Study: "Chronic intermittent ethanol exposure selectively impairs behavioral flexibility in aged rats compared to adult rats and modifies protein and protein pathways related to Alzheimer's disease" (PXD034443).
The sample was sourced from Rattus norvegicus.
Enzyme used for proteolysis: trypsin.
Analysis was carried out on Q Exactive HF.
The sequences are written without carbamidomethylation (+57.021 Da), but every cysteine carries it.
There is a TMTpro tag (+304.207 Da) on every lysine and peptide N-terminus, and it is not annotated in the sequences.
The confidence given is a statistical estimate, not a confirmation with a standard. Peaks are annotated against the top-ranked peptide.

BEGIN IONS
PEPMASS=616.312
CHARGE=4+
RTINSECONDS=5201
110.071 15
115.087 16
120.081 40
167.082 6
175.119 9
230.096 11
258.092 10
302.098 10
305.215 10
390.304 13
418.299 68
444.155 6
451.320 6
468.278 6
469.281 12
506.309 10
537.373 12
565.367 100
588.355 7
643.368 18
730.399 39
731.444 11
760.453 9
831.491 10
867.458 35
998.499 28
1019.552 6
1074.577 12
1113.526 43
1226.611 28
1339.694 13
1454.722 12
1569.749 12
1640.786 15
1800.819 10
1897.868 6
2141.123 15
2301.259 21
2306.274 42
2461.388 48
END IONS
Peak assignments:
175.119	y1
506.309	y4
643.368	y5
730.399	y6
867.458	y7
998.499	y8
1113.526	y9
1226.611	y10
1339.694	y11
1454.722	y12
1569.749	y13
1640.786	y14
1800.819	y15
1897.868	y16
418.299	b1
565.367	b2
390.304	a1
537.373	a2
230.096	internal-PC-CO
258.092	internal-PC
302.098	internal-ADD
444.155	internal-PCAD
110.071	immonium H
120.081	immonium F
305.215	whole tag
Leading candidate: LFPCADDLLDMHSHFLAR, high, 99%
Modifications: only the fixed ones | Elemental formula: C104[13C]7H169N27[15N]2O30S2 | Intensity explained: 72% | Backbone bonds with an ion: 15 of 17 | Neutral mass: 2461.219 Da | Residues the ladder does not order: F15-A17